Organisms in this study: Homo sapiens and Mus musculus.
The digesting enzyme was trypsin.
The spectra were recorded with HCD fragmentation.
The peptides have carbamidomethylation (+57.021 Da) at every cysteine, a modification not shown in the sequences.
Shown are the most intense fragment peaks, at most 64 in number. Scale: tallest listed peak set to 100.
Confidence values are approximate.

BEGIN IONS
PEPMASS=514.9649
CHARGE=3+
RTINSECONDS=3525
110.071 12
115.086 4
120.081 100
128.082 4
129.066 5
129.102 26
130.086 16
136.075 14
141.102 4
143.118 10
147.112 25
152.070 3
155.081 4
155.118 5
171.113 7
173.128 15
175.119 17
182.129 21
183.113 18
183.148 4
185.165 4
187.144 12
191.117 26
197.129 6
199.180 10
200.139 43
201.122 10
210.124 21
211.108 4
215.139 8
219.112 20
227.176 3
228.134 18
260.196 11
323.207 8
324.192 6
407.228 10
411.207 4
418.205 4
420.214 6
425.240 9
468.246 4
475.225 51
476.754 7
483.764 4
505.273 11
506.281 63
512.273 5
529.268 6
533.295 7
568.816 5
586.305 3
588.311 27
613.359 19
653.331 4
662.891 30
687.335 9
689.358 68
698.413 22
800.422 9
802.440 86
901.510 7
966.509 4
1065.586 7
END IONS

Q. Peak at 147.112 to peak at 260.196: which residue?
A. Here the gap is 113.084, a match for leucine or isoleucine (L/I) with its residue mass of 113.084.

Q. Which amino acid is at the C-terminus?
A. Lysine (K).

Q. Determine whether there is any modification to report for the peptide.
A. None to report.

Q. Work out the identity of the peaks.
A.
  147.11 y1 +K
  260.20 y2 +I
  187.14 y3^2 +L
  613.36 y10^2
  662.89 y11^2 +V
  698.41 y12^2 +A
  219.11 b2 +FA
  529.27 b9^2
  129.10 y1-18
  130.09 y1-17
  191.12 a2
  110.07 immonium H
  120.08 immonium F

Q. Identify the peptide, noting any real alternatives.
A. FAVLDRMHSLLIK
Estimated probability: 99%

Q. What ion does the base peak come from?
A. Identity of m/z 120.081: immonium F - the immonium ion of phenylalanine.